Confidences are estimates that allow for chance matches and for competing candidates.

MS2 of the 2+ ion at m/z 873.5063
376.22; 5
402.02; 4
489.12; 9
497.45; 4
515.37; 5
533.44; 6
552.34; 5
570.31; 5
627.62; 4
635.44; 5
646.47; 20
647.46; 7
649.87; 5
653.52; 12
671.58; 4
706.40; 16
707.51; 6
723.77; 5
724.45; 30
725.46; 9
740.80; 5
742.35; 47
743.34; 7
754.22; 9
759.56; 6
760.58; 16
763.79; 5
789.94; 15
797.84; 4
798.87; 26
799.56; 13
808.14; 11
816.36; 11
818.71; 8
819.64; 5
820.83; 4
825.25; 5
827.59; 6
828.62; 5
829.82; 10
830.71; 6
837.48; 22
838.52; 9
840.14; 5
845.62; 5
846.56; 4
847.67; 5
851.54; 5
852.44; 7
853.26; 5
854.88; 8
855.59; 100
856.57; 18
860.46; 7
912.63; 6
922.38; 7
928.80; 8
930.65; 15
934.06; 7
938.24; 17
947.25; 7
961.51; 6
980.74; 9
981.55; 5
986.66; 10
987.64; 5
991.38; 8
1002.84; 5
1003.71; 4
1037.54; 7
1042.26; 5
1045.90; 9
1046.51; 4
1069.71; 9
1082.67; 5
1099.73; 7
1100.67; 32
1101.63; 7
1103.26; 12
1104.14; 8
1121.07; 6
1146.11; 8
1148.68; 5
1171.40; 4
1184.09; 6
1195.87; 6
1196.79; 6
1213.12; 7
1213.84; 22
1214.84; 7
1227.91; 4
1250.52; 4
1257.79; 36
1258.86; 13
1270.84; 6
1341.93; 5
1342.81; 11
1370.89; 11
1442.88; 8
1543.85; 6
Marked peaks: 533.44 -> y_6 | 646.47 -> y_7 | 759.56 -> y_8 | 986.66 -> y_11 | 1099.73 -> y_12 | 1257.79 -> y_14 | 1370.89 -> y_15 | 376.22 -> b_3 | 647.46 -> b_6 | 760.58 -> b_7 | 930.65 -> b_9 | 987.64 -> b_10 | 1100.67 -> b_11 | 1213.84 -> b_12 | 1270.84 -> b_13 | 1341.93 -> b_14 | 1442.88 -> b_15 | 1543.85 -> b_16 | 515.37 -> y_6-H2O | 742.35 -> b_7-H2O | 855.59 -> b_8-H2O | 912.63 -> b_9-H2O | 1082.67 -> b_11-H2O | 1195.87 -> b_12-H2O | 845.62 -> a_8 | 743.34 -> b_7-H2O isotope | 856.57 -> b_8-H2O isotope | 1101.63 -> b_11 isotope | 1196.79 -> b_12-H2O isotope | 1214.84 -> b_12 isotope | 1258.86 -> y_14 isotope
Call: DFLIGTLIGGIIGATTAL
Confidence: 0.99
PTMs: none
Elemental formula: C81H136N18O24
Error: +0.3 ppm
Explained intensity: 46%
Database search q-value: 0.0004
Protein: Uncharacterized protein YtxH (ytxH, P40780)
Protein's organism: Bacillus subtilis
Cleavage: one end was not made by the enzyme
Stretches of unproven order: D1-L3, G5-T6, I8-G9, A17-L18

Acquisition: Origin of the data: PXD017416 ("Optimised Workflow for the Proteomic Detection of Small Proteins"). Biological source: Bacillus subtilis subsp. subtilis str. 168. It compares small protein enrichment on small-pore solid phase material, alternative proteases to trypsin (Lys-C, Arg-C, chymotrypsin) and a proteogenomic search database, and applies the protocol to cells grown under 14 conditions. Conditions of this sample: strain: 168 trp+; material: cells (intracellular proteins); extract: Lys-C digest; method: LTQ Orbitrap Elite, CID. Digestion was done with trypsin. Fragmentation by CID. MS2 resolution: low (0.5 m/z tolerance).